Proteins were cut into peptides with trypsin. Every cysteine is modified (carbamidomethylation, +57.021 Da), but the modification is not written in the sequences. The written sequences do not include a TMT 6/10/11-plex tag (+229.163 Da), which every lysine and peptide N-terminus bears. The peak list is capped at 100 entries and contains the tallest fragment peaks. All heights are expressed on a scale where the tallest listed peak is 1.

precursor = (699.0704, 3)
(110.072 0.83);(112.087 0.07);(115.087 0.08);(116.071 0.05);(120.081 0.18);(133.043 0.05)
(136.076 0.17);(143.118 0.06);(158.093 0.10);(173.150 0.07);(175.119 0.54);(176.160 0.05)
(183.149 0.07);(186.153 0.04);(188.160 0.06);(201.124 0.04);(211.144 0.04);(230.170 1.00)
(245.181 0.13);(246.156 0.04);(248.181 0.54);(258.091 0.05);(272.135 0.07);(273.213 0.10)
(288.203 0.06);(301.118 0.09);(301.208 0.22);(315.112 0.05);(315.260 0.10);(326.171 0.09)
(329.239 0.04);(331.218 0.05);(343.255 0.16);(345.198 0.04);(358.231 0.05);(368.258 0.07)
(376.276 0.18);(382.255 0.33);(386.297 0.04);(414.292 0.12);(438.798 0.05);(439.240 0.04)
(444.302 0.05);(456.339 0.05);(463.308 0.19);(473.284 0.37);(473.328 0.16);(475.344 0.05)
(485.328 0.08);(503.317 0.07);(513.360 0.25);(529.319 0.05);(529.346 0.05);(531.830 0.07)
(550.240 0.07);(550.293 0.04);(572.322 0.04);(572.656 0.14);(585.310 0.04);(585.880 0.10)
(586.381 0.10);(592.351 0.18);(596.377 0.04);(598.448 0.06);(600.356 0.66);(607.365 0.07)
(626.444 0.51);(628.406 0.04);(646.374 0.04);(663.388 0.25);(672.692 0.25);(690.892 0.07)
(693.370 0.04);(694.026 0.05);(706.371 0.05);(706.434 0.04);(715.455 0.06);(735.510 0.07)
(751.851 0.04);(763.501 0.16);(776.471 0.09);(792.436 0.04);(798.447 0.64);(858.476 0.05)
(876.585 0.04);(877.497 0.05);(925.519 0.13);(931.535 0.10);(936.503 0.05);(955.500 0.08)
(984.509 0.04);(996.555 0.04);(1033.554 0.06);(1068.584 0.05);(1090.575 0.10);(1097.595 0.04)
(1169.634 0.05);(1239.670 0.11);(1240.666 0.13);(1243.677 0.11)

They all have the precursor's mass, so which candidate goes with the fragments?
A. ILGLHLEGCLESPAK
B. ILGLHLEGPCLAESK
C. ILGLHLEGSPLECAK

Candidate B. Matches among the b and y ions: 13 for A, 18 for B and 13 for C.

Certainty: 99%
Identified fragments: 376.28 -> y1; 463.31 -> y2; 592.35 -> y3; 663.39 -> y4; 776.47 -> y5; 936.50 -> y6; 1033.55 -> y7; 1090.58 -> y8; 343.26 -> b1; 456.34 -> b2; 513.36 -> b3; 626.44 -> b4; 763.50 -> b5; 382.26 -> b5++; 876.59 -> b6; 438.80 -> b6++; 503.32 -> b7++; 531.83 -> b8++; 315.26 -> a1; 598.45 -> a4; 735.51 -> a5; 315.11 -> int(GPC); 110.07 -> immonium H; 133.04 -> immonium C(cam); 230.17 -> whole tag
Apparently also in the isolation window: AIADPLDALNR [z=2] - 175.12 -> y1; 414.29 -> b2; 473.28 -> y4; 485.33 -> b3; 600.36 -> b4; 798.45 -> y7; 925.52 -> b7; 984.51 -> y9; 996.56 -> b8; 1097.60 -> y10